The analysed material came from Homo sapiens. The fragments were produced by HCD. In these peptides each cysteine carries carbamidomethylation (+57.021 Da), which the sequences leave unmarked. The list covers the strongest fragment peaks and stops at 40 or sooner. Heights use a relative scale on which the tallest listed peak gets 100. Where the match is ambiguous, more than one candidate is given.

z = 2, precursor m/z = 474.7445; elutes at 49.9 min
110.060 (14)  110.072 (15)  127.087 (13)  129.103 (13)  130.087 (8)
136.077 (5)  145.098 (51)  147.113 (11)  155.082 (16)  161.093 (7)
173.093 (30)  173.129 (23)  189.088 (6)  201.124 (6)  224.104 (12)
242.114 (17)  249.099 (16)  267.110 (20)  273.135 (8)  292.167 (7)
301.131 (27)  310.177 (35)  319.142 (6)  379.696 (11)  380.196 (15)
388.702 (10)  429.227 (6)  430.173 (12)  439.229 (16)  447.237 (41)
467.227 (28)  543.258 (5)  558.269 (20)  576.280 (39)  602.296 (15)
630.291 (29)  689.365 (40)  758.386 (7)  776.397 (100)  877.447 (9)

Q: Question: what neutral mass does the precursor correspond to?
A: Using (m/z − 1.00728) × 2, the mass is 947.474 Da.

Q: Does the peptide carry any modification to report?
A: No, nothing to report.

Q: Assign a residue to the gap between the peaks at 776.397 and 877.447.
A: A gap of 101.050 fits threonine (T), residue mass 101.048.

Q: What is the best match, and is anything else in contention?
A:
1. ATSLEHYK: 0.99

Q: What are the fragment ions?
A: 147.113 is y1 +K; 310.177 is y2 +Y; 447.237 is y3 +H; 576.280 is y4 +E; 689.365 is y5 +L; 776.397 is y6 +S; 388.702 is y6^2; 877.447 is y7 +T; 439.229 is y7^2; 173.093 is b2 +AT; 129.103 is y1-H2O; 130.087 is y1-NH3; 292.167 is y2-H2O; 429.227 is y3-H2O; 558.269 is y4-H2O; 758.386 is y6-H2O; 379.696 is y6-H2O^2; 155.082 is b2-H2O; 242.114 is b3-H2O; 145.098 is a2; 161.093 is TS-CO internal; 173.129 is SL-CO internal; 189.088 is TS internal; 201.124 is SL internal; 249.099 is EH-H2O internal; 267.110 is EH internal; 273.135 is HY-CO internal; 301.131 is HY internal; 380.196 is LEH internal; 430.173 is EHY internal; 467.227 is SLEH internal; 543.258 is LEHY internal; 110.072 is immonium H; 136.077 is immonium Y

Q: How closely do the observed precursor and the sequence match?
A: Theoretical m/z 474.7429; mass error +3.4 ppm.

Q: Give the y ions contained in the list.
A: y1, y2, y3, y4, y5, y6 and y7.

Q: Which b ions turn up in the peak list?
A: b2.

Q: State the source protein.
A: KIF-binding protein (KIFBP, Q96EK5), residues 570 to 577.